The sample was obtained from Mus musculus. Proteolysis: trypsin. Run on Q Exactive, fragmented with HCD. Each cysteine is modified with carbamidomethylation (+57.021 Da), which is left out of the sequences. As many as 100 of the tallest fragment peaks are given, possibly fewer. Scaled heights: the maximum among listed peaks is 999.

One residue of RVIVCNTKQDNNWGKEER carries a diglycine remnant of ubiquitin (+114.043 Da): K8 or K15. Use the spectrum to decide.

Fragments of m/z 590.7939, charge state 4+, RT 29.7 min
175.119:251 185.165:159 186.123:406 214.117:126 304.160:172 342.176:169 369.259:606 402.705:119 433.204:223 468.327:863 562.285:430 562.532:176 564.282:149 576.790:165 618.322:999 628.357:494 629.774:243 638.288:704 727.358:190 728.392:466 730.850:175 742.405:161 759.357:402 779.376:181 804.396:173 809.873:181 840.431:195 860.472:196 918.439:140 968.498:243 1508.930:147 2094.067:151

y5 at 618.322, y10^2 at 638.288 and y6 at 804.396: consistent with K8, not with K15. The site is K8: RVIVCNTK[+114.0429]QDNNWGKEER.

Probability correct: 0.99
Fragment matches:
175.119	y1
304.160	y2
433.204	y3
618.322	y5
804.396	y6
402.705	y6^2
918.439	y7
638.288	y10^2
759.357	y11^2
809.873	y12^2
369.259	b3
468.327	b4
628.357	b5
742.405	b6
629.774	y10-NH3^2
186.123	GK internal